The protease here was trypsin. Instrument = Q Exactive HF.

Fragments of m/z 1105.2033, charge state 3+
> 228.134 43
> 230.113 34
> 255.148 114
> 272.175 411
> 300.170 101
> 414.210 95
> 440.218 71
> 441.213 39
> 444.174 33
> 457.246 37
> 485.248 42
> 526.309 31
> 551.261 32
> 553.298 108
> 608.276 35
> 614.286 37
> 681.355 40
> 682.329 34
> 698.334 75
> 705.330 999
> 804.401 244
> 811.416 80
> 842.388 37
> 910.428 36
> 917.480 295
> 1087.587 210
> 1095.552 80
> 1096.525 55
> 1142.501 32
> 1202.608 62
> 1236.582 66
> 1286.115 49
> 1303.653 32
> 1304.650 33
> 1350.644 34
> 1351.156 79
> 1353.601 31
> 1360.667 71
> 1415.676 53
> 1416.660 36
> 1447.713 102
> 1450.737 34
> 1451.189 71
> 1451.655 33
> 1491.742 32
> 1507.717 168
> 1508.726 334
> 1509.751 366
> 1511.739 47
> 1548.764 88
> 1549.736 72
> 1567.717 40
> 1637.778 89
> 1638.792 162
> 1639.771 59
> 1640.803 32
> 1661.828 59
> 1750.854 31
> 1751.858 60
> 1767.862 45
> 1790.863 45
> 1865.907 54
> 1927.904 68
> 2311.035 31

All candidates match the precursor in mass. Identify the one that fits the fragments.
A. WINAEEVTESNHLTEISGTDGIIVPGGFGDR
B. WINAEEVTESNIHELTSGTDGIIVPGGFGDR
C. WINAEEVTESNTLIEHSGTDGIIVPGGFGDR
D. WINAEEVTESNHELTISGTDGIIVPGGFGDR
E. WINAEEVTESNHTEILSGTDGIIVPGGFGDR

Candidate B. b and y ion matches: 21 for A, 23 for B, 20 for C, 21 for D and 20 for E.

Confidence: 99%
Identified fragments:
551.26 y5
608.28 y6
705.33 y7
804.40 y8
917.48 y9
1087.59 y11
1202.61 y12
1303.65 y13
1360.67 y14
1447.71 y15
1548.76 y16
1661.83 y17
1790.86 y18
1927.90 y19
1236.58 y24++
1286.12 y25++
1350.64 y26++
1507.72 y29++
300.17 b2
414.21 b3
485.25 b4
614.29 b5
842.39 b7
1142.50 b21++
272.18 a2
228.13 IN internal
1304.65 y13 isotope
1351.16 y26++ isotope